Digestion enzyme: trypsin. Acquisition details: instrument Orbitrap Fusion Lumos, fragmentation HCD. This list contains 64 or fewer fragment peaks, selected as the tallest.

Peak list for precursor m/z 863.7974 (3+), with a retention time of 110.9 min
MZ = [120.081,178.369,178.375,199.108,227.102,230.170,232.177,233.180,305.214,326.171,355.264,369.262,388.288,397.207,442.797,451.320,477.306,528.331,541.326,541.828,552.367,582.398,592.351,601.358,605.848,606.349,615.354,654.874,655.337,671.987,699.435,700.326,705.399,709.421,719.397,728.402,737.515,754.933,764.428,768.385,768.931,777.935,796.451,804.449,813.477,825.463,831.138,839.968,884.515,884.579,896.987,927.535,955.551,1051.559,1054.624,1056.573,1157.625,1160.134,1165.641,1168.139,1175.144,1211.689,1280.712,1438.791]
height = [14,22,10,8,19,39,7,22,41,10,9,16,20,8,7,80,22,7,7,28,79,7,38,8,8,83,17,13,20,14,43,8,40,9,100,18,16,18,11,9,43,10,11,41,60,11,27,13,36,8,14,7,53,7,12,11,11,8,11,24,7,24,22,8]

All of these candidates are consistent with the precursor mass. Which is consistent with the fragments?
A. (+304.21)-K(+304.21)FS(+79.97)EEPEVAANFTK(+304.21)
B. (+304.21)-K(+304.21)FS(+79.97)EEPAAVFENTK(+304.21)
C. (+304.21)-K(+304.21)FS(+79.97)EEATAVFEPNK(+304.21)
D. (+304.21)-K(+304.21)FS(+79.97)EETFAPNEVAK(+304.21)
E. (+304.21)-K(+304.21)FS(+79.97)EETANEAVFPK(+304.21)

A
For the b and y ions, the match counts are 14 for A, 8 for B, 7 for C, 7 for D and 7 for E.

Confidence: very high
Assignments: 120.081 immonium F, 199.108 internal EP-28, 227.102 internal EP, 305.214 cleaved tag, 326.171 internal PEV, 369.262 b1^2, 397.207 internal PEVA, 442.797 b2^2, 451.320 y1, 477.306 b3-98^2, 541.828 b4-98^2, 552.367 y2, 606.349 b5-98^2, 654.874 b6-98^2, 655.337 b5^2, 699.435 y3, 719.397 b7-98^2, 737.515 b1, 768.385 b7^2, 768.931 b8-98^2, 796.451 y4-17, 804.449 b9-98^2, 813.477 y4, 831.138 precursor-98^3, 839.968 b10-98^2, 884.515 y5, 884.579 b2, 896.987 b11-98^2, 955.551 y6, 1054.624 y7, 1211.689 b5-98, 1280.712 y9